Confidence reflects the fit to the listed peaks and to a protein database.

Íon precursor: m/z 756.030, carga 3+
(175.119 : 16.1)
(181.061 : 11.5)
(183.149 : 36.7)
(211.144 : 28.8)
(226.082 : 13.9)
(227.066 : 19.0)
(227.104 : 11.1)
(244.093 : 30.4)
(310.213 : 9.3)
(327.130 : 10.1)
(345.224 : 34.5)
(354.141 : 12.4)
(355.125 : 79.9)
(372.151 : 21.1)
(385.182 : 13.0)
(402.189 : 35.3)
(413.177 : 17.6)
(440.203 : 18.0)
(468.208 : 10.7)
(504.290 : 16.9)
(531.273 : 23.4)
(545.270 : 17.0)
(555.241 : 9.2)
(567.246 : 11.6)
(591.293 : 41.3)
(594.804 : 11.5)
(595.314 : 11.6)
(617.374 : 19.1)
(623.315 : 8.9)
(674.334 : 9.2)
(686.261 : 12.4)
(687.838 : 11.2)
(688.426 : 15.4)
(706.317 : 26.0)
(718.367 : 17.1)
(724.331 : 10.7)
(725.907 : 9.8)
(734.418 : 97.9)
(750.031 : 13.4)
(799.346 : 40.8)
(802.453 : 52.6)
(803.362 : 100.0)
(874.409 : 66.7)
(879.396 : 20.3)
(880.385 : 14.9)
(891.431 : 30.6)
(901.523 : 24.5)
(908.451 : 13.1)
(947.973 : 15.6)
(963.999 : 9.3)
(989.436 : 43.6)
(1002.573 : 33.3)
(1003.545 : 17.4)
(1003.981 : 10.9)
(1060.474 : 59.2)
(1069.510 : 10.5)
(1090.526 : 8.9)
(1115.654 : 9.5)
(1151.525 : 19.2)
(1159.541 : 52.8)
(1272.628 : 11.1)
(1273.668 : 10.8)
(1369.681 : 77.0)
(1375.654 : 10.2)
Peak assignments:
175.119 y1 +R
345.224 y3 +AV
591.293 y5 +MD
706.317 y6 +D
402.189 y7++ +P
874.409 y8 +A
989.436 y9 +D
1060.474 y10 +A
1159.541 y11 +V
1272.628 y12 +I
1369.681 y13 +P
891.431 y17++
947.973 y18++ +L
1069.510 y20++ +DQ
244.093 b2 +QD
372.151 b3 +Q
226.082 b2-H2O
227.066 b2-NH3
354.141 b3-H2O
355.125 b3-NH3
468.208 b4-NH3
555.241 b5-NH3
879.396 b8-H2O
880.385 b8-NH3
440.203 b8-H2O++
1090.526 b10-NH3
545.270 b10-H2O++
594.804 b11-H2O++
1375.654 b13-NH3
687.838 b13-H2O++
750.031 p-H2O+++
310.213 int. PIV
413.177 int. SSTH
Ranking:
1. QDQLSSTHPIVADAPDMDAVR, probability 99%
PTMs: none
Intensity explained: 55%
Cleavages seen: 15 of 20
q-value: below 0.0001
Protein: Aminopeptidase N (FRAAL1858, Q0RPM3)
Observed mass: 2265.068 Da
Likely also present: LPEGTADDPPSALTVNALSNRK, 3+, precursor 756.06. Ions: b2 211.144, y4 504.290, y5 617.374, b8 799.346, y7 802.453, y8 901.523, y9 1002.573, y10 1115.654, b12 1151.525

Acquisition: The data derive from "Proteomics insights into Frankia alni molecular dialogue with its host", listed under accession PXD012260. Sample species: Frankia alni ACN14a. Experimental condition: strain: ACN14a. Proteins were subjected to digestion with trypsin. Tandem mass spectra were obtained on Q Exactive.